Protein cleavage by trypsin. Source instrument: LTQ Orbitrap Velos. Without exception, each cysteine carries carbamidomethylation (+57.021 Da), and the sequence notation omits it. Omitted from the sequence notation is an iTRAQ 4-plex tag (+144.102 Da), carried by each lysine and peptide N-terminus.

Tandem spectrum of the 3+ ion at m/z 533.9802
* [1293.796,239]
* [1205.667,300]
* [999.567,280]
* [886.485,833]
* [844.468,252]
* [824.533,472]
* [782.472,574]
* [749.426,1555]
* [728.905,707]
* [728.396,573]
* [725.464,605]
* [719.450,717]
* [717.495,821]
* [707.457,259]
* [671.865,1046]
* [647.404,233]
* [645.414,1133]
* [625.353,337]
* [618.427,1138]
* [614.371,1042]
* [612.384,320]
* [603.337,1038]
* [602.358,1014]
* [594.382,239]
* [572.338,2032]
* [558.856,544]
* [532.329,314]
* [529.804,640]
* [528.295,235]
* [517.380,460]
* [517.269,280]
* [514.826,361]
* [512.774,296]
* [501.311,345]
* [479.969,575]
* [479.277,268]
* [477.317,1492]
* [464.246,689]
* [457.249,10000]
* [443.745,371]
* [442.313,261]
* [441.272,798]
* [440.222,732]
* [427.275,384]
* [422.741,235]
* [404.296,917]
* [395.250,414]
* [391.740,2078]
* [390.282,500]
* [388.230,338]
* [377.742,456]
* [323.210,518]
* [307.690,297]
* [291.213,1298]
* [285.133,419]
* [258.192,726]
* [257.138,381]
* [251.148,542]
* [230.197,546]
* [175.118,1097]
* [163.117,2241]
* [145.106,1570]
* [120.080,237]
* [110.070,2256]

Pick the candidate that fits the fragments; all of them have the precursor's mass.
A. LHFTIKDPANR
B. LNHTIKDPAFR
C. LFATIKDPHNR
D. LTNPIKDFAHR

Which one? A, LHFTIKDPANR. Tally of matched b and y ions: 13 for A, 3 for B, 3 for C and 3 for D.

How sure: 99%
Fragment annotation: 110.070 immonium H; 120.080 immonium F; 145.106 cleaved tag; 175.118 y_1; 230.197 a_1; 257.138 internal HF-CO; 258.192 b_1; 285.133 internal HF; 388.230 internal KD; 395.250 b_2; 422.741 y_6^2; 440.222 y_4-NH3; 457.249 y_4; 479.277 y_7^2; 501.311 internal IKD; 514.826 b_6^2; 528.295 prec-NH3^3; 529.804 y_8^2; 572.338 b_7^2; 602.358 internal TIKD; 603.337 y_9^2; 625.353 b_4-H2O; 671.865 y_10^2; 844.468 y_6; 1205.667 y_9